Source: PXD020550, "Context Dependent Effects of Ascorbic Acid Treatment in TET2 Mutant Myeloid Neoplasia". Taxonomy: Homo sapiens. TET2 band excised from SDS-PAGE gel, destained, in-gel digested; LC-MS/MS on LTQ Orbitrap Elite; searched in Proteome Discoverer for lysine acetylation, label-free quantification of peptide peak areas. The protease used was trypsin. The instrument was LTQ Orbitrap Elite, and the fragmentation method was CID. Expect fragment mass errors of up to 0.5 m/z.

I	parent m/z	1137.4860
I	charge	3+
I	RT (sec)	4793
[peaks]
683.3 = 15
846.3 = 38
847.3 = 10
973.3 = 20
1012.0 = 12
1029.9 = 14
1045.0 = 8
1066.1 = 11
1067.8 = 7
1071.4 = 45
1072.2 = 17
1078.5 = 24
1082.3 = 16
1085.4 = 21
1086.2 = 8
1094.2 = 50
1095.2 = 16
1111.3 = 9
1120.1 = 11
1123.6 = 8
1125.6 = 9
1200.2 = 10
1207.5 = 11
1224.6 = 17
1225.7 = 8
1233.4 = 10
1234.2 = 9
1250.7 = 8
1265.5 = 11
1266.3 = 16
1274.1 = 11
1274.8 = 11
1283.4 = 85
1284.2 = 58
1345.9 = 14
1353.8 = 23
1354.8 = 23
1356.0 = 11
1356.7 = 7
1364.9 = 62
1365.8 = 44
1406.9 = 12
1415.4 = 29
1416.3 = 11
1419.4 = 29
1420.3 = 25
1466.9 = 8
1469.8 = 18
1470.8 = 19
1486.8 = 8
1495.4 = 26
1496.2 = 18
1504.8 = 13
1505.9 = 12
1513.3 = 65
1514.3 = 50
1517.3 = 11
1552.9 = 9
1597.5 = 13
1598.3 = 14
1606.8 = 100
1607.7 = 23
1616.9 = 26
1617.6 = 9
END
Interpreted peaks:
- b21++, 1283.4
- y24++, 1513.3
- b22++, 1364.9
- y17++, 1094.2
- y25+++, 1071.4
- y6+, 846.3
- b23++, 1415.4
- y22++, 1419.4
- b24++, 1495.4
- b26++, 1616.9
- b26+++, 1078.5
- b11+ isotope, 1354.8
- b11+, 1353.8
- y15++, 973.3
- y23++, 1469.8
- b10+, 1224.6
- b18++, 1082.3
- y5+, 683.3
- y21++, 1345.9
- b10-NH3+, 1207.5
- y19++, 1200.2
- y6+ isotope, 847.3
- b9+, 1125.6
- b12+, 1466.9
- b10+ isotope, 1225.7
Ranking: {"AQWSTM(ox)C(cam)MLVELHTQSQDRFVYTC(cam)NEC(cam)": "80%", "AQWSTMC(cam)M(ox)LVELHTQSQDRFVYTC(cam)NEC(cam)": "20%"}
The site of the modification is ambiguous.
Neutral mass: 3409.436 Da